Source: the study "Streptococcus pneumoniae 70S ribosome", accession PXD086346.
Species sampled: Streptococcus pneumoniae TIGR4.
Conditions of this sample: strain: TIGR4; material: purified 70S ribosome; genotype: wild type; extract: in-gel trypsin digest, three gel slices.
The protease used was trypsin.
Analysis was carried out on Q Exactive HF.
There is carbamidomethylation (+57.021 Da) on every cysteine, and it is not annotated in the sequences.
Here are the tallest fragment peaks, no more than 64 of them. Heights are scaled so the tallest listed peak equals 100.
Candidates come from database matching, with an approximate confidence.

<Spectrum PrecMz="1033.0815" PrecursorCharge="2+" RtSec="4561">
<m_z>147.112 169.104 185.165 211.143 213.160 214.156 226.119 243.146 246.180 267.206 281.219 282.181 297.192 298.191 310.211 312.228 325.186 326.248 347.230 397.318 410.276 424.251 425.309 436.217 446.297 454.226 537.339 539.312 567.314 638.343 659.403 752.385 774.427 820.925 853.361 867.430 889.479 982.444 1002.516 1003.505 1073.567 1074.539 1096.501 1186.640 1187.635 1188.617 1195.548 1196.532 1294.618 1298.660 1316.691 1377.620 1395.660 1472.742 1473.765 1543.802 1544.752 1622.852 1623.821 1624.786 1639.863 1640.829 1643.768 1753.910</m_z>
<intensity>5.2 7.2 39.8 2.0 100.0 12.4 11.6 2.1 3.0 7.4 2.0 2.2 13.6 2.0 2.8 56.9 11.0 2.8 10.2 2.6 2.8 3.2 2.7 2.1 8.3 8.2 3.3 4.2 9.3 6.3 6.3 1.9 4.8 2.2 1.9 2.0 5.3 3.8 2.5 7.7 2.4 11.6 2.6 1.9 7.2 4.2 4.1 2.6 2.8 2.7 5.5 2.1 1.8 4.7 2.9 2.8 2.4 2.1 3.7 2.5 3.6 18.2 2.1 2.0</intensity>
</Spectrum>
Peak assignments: y1 +K = 147.11, y2 +V = 246.18, y3 +T = 347.23, y4 +V = 446.30, y6 +NV = 659.40, y7 +D = 774.43, y8 +N(deam) = 889.48, y9 +N = 1003.51, y10 +A = 1074.54, y11 +L = 1187.64, y12 +E = 1316.69, y14 +GV = 1472.74, y15 +A = 1543.80, y16 +P = 1640.83, y16^2 = 820.93, y17 +L = 1753.91, b2 +VI = 213.16, b3 +V = 312.23, b4 +L = 425.31, y12-H2O = 1298.66, y16-H2O = 1622.85, y16-NH3 = 1623.82, a2 = 185.17, a4 = 397.32, internal LP = 211.14, internal PAG = 226.12, internal LPA = 282.18, internal VLP = 310.21, internal PAGV = 325.19, internal PAGVE = 454.23, internal PAGVEL = 567.31
Match: VIVLPAGVELANN(deam)DNVVTVK - tentative; alternatively VIVLPAGVELAN(deam)NDNVVTVK - doubtful
From protein: Large ribosomal subunit protein uL6 (rplF, Q97SU7) | Residues: 8-27 | Taxon: Streptococcus pneumoniae